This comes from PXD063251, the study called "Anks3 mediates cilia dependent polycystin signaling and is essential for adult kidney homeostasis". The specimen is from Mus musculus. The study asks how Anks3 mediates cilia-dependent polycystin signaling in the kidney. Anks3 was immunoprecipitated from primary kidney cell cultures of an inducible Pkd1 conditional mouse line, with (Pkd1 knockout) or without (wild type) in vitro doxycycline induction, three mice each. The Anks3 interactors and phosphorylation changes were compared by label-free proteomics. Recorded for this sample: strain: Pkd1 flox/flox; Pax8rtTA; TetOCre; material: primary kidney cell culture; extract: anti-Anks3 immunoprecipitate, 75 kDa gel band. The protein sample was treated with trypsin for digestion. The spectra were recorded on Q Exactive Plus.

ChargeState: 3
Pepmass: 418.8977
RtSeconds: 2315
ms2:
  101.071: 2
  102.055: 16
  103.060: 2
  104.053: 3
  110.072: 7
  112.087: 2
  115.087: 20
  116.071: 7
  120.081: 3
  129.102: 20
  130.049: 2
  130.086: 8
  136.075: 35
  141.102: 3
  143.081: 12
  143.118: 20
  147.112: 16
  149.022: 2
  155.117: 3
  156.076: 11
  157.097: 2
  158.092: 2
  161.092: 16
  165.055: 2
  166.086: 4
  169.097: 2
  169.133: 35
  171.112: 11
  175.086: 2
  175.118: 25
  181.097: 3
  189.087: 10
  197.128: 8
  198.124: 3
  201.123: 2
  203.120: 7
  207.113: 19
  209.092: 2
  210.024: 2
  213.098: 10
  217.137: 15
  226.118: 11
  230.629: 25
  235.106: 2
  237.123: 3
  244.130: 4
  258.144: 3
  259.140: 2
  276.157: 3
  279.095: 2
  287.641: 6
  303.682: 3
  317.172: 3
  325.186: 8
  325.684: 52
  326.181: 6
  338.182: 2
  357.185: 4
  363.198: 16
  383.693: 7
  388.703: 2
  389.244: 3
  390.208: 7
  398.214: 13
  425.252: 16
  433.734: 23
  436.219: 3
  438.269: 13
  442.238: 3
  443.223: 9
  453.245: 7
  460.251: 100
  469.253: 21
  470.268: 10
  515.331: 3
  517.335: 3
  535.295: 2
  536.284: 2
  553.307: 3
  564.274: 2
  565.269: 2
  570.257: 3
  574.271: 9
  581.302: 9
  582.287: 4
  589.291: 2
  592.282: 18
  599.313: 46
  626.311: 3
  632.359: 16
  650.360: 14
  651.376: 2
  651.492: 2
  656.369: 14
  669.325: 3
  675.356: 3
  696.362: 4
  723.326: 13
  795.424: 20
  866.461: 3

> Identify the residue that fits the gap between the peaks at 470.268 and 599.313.
It works out to 129.045, which fits glutamate (E) (residue mass 129.043).

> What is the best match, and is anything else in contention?
KNNLEPVPSTR
Probability: 99%

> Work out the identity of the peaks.
460.251 is y4 | 599.313 is b5 | 175.118 is y1 | 230.629 is y4^2+ | 795.424 is b7 | 102.055 is immonium E | 363.198 is y3 | 656.369 is y6 | 398.214 is b7^2+ | 226.118 is b2-NH3 | 470.268 is b4 | 443.223 is y4-NH3 | 581.302 is b5-H2O | 453.245 is b4-NH3 | 582.287 is b5-NH3 | 357.185 is b3 | 696.362 is b6 | 442.238 is y4-H2O | 158.092 is y1-NH3 | 259.140 is y2-NH3 | 112.087 is immonium R-NH3 | 103.060 is immonium E iso1 | 338.182 is y9^3+